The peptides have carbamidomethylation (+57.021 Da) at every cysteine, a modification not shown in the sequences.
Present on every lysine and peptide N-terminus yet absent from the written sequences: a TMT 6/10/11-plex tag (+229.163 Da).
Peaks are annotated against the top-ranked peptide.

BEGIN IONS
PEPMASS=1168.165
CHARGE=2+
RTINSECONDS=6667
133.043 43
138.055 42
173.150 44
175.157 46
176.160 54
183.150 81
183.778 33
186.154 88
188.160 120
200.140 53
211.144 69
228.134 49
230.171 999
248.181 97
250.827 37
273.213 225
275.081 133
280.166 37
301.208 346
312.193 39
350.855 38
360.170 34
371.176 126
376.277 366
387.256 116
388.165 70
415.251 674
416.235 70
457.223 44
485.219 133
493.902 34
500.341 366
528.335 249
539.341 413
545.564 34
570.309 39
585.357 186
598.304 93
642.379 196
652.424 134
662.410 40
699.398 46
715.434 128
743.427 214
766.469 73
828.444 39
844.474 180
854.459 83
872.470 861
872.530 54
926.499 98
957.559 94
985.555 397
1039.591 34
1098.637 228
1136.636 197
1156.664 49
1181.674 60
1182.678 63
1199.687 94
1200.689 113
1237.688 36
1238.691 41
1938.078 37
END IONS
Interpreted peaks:
376.277	y1 +K
539.341	y2 +Y
652.424	y3 +I
766.469	y4 +N
926.499	y5 +C
1039.591	y6 +L
1136.636	y7 +P
1237.688	y8 +T
301.208	b1 +A
415.251	b2 +N
528.335	b3 +L
585.357	b4 +G
642.379	b5 +G
743.427	b6 +T
872.470	b7 +E
985.555	b8 +I
1098.637	b9 +L
1199.687	b10 +T
854.459	b7-H2O
1181.674	b10-H2O
273.213	a1
387.256	a2
500.341	a3
715.434	a6
844.474	a7
957.559	a8
183.150	internal PL-CO
200.140	internal NL-CO
211.144	internal PL
228.134	internal NL
275.081	internal CN
312.193	internal LTP
371.176	internal PLC
388.165	internal LCN
485.219	internal PLCN
598.304	internal PLCNI
133.043	imm(C(cam))
230.171	whole tag
1182.678	b10-H2O isotope
1200.689	b10 isotope
1238.691	y8 isotope
Best hit: ANLGGTEILTPLCNIYK
Confidence in the match: confident
Alternatives: n/a
Molecular formula: C99[13C]8H177N23[15N]2O30S
Share of listed intensity explained: 88%
Backbone bonds with an ion: 16 of 16
Neutral mass: 2334.315 Da
Order taken from the database: none

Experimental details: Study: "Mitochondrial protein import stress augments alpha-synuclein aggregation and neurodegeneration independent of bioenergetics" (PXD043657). Organism: Mus musculus. The sample: material: spinal cord, Triton X-100 insoluble fraction; extract: 0.5% Triton X-100 insoluble fraction. The protein sample was treated with trypsin for digestion. The mass spectrometer used for acquisition was Orbitrap Fusion Lumos.